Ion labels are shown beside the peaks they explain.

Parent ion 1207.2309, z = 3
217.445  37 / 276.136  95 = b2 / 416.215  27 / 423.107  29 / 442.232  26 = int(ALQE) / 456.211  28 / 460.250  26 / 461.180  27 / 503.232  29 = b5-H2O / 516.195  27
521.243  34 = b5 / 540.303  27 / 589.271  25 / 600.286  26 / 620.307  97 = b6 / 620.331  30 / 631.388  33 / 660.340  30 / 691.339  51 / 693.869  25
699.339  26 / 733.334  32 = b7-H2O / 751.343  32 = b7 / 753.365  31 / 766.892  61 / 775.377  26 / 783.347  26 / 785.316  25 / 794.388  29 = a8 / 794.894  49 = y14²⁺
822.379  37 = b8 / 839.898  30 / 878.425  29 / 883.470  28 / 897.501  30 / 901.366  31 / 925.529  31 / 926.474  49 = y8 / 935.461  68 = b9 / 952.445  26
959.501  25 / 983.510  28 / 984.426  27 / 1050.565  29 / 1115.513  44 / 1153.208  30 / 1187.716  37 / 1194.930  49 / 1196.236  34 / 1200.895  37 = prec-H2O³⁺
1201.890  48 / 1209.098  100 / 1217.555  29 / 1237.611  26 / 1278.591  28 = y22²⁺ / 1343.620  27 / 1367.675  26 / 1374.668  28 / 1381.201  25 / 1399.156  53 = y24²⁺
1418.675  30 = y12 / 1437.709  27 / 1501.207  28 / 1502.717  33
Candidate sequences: {"FQSSAVMALQESC(cam)ESYLVGLFEDTNLC(cam)AIHAK as its M+1 isotope": "probable"}
Mods: carbamidomethylation on C13 and carbamidomethylation on C27; Calculated mass: 3617.6840 Da; Explained intensity: 32%; Source protein: Histone H3 (B2ZF73); Position in protein: 85-116; Measured neutral mass: 3618.671 Da (M+1 peak); Residues the ladder does not order: F1-Q2, S3-A5, E11-V18, G19-L20, F21-T24, N25-K32

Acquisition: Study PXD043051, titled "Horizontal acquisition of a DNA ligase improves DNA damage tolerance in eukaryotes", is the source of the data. The analysed material came from Adineta vaga. Digestion protease: trypsin. The measurements were made on timsTOF Pro.